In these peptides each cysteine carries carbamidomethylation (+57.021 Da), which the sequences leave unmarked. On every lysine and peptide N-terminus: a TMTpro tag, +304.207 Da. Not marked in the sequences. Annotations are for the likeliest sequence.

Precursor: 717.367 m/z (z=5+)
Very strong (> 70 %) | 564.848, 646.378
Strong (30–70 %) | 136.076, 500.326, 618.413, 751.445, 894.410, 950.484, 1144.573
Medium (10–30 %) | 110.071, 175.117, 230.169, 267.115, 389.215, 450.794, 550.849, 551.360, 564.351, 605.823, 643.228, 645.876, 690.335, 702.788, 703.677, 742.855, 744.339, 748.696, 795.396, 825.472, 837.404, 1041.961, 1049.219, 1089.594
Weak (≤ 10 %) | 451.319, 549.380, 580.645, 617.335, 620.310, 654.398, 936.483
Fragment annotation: imm. H at 110.071, imm. Y at 136.076, y(1) at 175.117, b(2)²⁺ at 450.794, b(3)²⁺ at 500.326, b(4)²⁺ at 564.848, b(5)²⁺ at 646.378, y(5) at 690.335, y(12)²⁺ at 742.855, b(7)²⁺ at 751.445, y(6) at 837.404, y(15)²⁺ at 894.410, y(7) at 950.484, y(9) at 1144.573
Top candidate: YKVEYPIMYSTDPENGHIFNCIQR - 99%
Chemical formula: C149[13C]14H246N36[15N]4O46S2; Explained intensity: 60%; Backbone bonds with an ion: 12 of 23; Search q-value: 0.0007; Observed mass: 3581.799 Da

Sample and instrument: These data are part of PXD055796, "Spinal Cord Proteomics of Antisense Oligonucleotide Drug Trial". organism=Homo sapiens. Sample details: run type: fraction series; material: spinal cord tissue; extract: high-pH reversed-phase peptide fraction; fraction: 06. Protease for the digest: trypsin. Acquisition details: instrument Orbitrap Astral, fragmentation HCD.